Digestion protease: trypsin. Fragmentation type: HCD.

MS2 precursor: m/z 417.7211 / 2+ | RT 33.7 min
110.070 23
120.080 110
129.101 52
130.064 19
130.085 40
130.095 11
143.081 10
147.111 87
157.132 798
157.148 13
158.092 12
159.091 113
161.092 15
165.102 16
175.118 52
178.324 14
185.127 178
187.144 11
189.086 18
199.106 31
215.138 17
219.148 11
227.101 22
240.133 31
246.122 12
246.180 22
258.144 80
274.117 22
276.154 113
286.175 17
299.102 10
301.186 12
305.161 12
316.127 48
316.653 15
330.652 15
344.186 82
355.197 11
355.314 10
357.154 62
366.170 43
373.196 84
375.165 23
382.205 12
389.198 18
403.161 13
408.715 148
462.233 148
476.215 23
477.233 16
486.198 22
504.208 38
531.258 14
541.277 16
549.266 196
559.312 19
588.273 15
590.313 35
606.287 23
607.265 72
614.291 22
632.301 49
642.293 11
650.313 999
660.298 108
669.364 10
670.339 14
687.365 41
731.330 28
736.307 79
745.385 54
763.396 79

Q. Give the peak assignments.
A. y1-H2O (129.101); y1-NH3 (130.085); y1 (147.111); a2 (157.132); imm. W (159.091); int(TS-CO) (161.092); b2 (185.127); int(LT-CO) (187.144); int(TS) (189.086); int(LT) (215.138); int(SW-CO) (246.122); y2-H2O (258.144); int(SW) (274.117); y2 (276.154); b3 (286.175); int(WE) (316.127); y5-H2O²⁺ (316.653); b4-H2O (355.197); int(TSW-H2O) (357.154); y6-H2O²⁺ (373.196); int(TSW) (375.165); y6²⁺ (382.205); int(SWE) (403.161); p-H2O²⁺ (408.715); y3 (462.233); int(TSWE) (504.208); y4-H2O (531.258); b5-H2O (541.277); y4 (549.266); y5-H2O (632.301); y5 (650.313); y6-H2O (745.385); y6 (763.396)

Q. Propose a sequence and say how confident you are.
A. ALTSWEK
Posterior probability: 99%

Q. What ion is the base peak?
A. The signal at m/z 650.313 corresponds to y5, namely the last 5 residues (TSWEK), charge 1+.

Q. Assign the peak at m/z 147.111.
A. Peak at m/z 147.111, assigned y1: the last residue (K), charge 1+.

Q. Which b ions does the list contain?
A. b2 and b3.

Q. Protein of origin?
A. RHTO0S07e06722g1_1 (RHTO0S_07e06722g, A0A061AZH1, Rhodotorula toruloides), residues 347 to 353; the same sequence is also encoded elsewhere (other genes: 3).